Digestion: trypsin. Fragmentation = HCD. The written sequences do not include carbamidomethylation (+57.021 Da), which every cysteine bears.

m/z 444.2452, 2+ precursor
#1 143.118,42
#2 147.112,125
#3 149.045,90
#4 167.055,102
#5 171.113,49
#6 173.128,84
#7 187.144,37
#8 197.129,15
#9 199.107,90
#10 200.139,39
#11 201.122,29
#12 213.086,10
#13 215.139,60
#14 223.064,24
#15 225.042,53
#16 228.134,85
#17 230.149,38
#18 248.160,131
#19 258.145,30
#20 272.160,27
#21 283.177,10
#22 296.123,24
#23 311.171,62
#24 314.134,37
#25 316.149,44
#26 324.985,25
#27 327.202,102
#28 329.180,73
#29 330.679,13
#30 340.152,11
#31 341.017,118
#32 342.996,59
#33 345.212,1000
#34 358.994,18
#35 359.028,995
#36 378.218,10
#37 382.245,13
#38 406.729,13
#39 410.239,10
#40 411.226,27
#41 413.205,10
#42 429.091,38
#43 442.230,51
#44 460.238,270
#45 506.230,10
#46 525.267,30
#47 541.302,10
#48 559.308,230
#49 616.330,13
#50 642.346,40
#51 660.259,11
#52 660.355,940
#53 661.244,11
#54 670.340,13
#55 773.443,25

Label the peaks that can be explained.
y1 +K (147.112), y2 +T (248.160), y3 +P (345.212), y4 +D (460.238), y5 +V (559.308), y6 +T (660.355), y6(2+) (330.679), y7 +I (773.443), b3 +GGI (228.134), b4 +T (329.180), y2-H2O (230.149), y3-H2O (327.202), y4-H2O (442.230), y5-H2O (541.302), y6-H2O (642.346), y7-H2O(2+) (378.218), y8-H2O(2+) (406.729), b4-H2O (311.171), b5-H2O (410.239), b6-H2O (525.267), a3 (200.139), GI-CO internal (143.118), GI internal (171.113), TV-CO internal (173.128), IT-CO internal (187.144), IT-H2O internal (197.129), PT internal (199.107), TV internal (201.122), DP internal (213.086), IT internal (215.139), GIT internal (272.160), DPT-H2O internal (296.123), DPT internal (314.134), TVD internal (316.149), TVDP internal (413.205)

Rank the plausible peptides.
GGITVDPTK [near certain]

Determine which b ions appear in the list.
b3 and b4.

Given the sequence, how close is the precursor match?
The error is -0.2 ppm relative to the theoretical m/z of 444.2453.